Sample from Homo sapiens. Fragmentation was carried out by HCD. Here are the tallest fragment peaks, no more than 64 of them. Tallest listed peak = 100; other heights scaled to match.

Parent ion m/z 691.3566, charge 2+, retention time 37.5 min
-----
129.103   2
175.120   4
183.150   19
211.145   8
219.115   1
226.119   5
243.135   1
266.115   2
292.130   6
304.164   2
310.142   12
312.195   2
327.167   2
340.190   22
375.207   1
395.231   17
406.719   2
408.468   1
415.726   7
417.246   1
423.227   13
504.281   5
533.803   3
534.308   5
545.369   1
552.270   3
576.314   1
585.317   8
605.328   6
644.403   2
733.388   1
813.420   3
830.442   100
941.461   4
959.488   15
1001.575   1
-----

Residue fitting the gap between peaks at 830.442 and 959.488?
A residue mass of 129.043, that of glutamate (E), matches the observed gap of 129.046.

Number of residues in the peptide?
12 residues.

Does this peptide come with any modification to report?
Yes. Mods: cyclisation to pyroglutamate on the N-terminus.

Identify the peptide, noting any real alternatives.
[Gln->pyro-Glu]-QTPIEPQTSIER - 0.99

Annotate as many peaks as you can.
  830.44 y7
  340.19 int. PIE
  183.15 int. PI-CO
  395.23 a4
  959.49 y8
  423.23 b4
  310.14 b3
  585.32 y10++
  211.15 int. PI
  415.73 y7++
  605.33 y5
  292.13 b3-H2O
  504.28 y4
  226.12 int. PQ
  175.12 y1
  813.42 y7-NH3
  552.27 b5
  312.20 int. TPI
  304.16 y2
  406.72 y7-H2O++
  327.17 int. PQT
  576.31 y10-H2O++
  417.25 y3
  243.14 int. IE
  733.39 y6

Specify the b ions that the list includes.
b3, b4 and b5.

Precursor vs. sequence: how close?
The expected m/z is 691.3515, making the error +7.3 ppm.

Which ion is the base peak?
What appears at m/z 830.442 is y7, namely the last 7 residues (PQTSIER), charge 1+.

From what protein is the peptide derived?
Nuclear autoantigenic sperm protein (NASP, P49321), residues 389 to 400.